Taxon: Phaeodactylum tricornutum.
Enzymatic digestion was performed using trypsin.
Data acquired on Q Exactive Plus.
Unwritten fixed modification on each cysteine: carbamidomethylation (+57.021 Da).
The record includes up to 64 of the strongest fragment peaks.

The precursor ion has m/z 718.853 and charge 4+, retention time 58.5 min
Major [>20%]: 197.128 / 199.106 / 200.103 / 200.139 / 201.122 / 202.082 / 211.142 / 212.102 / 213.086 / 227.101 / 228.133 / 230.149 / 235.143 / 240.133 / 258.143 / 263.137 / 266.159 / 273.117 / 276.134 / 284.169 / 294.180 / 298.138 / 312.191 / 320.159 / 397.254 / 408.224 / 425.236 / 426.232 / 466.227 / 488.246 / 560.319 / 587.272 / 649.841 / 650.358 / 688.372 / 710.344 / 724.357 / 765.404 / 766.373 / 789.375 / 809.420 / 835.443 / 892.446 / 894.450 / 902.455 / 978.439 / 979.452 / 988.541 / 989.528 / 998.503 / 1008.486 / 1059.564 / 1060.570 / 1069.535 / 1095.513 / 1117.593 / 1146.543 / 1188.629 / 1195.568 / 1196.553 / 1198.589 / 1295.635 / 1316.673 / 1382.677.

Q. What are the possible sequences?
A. TGNPLVDSVAEHQAASPEAYFQYLHK, probability 0.99

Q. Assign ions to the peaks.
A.
* 240.13 = internal-SVA-H2O
* 258.14 = internal-SVA
* 266.16 = y2-H2O
* 273.12 = b3
* 284.17 = y2
* 298.14 = internal-PEA
* 397.25 = y3
* 425.24 = internal-PLVD
* 466.23 = b5-NH3
* 560.32 = y4
* 688.37 = y5
* 710.34 = b14^2
* 766.37 = b8-H2O
* 789.38 = b16^2
* 835.44 = y6
* 998.50 = y7
* 1069.54 = y8
* 1195.57 = y21^2
* 1198.59 = y9
* 1295.64 = y10
* 1382.68 = y11